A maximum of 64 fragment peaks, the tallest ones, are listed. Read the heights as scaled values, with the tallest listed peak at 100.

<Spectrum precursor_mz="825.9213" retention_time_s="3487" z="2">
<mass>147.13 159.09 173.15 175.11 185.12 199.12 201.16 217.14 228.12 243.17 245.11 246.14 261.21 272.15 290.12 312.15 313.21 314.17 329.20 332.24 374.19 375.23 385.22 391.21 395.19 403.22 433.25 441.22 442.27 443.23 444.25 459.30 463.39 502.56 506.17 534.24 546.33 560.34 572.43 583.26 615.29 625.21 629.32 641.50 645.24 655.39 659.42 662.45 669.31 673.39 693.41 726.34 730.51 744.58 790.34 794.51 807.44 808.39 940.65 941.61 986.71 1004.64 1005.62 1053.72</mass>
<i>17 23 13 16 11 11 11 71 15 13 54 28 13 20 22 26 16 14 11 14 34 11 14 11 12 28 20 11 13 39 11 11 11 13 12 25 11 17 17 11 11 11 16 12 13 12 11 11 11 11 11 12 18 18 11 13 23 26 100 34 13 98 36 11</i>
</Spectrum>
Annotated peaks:
- y1, 147.13
- y3, 261.21
- y4, 332.24
- y5, 433.25
- y6, 546.33
- y7, 693.41
- y8, 794.51
- y10, 1004.64
- b2, 245.11
- b3, 374.19
- b4, 534.24
- y3-H2O, 243.17
- b5-H2O, 629.32
- b6-H2O, 726.34
- a2, 217.14
- a4, 506.17
- b3+i, 375.23
- y10+i, 1005.62
Hits:
* MLEC(cam)IPLTM(ox)LTAGGK - very strong, 99%
Calculated monoisotopic mass: 1649.8191 Da | Matched intensity: 37% | Bonds covered: 11 of 14 | Species: Trypanosoma brucei | Stretches of unproven order: M1-L2, P6-L7

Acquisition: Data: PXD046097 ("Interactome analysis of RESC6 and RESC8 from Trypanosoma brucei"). Origin (species): Trypanosoma brucei. enzyme=trypsin. Spectra from Orbitrap Fusion Lumos, fragmentation method HCD. Expect fragment mass errors of up to 0.5 m/z.